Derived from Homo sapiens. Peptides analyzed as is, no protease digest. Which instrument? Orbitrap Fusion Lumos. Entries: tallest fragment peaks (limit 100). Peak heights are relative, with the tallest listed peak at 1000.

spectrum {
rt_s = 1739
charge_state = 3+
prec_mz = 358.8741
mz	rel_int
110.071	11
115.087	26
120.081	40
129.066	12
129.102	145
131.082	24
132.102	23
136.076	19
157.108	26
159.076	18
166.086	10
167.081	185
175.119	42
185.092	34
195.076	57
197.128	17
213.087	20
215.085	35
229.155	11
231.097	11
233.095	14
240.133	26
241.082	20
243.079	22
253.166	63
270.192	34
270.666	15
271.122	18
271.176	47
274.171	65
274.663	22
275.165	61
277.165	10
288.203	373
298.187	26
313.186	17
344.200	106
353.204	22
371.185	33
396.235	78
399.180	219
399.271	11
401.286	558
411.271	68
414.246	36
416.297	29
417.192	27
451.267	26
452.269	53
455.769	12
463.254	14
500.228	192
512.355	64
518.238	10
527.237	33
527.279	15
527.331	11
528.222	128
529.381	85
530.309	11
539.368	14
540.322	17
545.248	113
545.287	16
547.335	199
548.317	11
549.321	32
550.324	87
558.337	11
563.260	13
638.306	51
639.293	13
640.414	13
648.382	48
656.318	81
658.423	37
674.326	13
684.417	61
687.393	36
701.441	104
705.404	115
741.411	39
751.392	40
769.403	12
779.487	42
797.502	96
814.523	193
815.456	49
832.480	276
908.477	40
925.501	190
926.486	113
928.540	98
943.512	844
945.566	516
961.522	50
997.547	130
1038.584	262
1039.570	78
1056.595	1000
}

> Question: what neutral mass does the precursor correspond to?
1073.600 Da; that is (m/z − 1.00728) times 3.

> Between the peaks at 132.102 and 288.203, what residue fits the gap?
The difference is 156.101, which corresponds to arginine (R), residue mass 156.101.

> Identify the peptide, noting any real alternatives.
EMREKLRL 99%

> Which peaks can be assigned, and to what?
943.512 (b7) | 401.286 (y3) | 945.566 (y7) | 288.203 (y2) | 399.180 (b3-18) | 814.523 (y6) | 925.501 (b7-18) | 528.222 (b4-18) | 926.486 (b7-17) | 928.540 (y7-17) | 797.502 (y6-17) | 529.381 (y4) | 656.318 (b5-18) | 396.235 (internal-REK-18) | 512.355 (y4-17) | 271.176 (y2-17) | 658.423 (y5) | 414.246 (internal-REK) | 270.192 (y2-18) | 417.192 (b3) | 132.102 (y1) | 243.079 (b2-18) | 545.287 (internal-MREK) | 233.095 (a2) | 463.254 (b7-18^2+) | 674.326 (b5) | 640.414 (y5-18) | 769.403 (b6-18) | 527.331 (internal-REKL)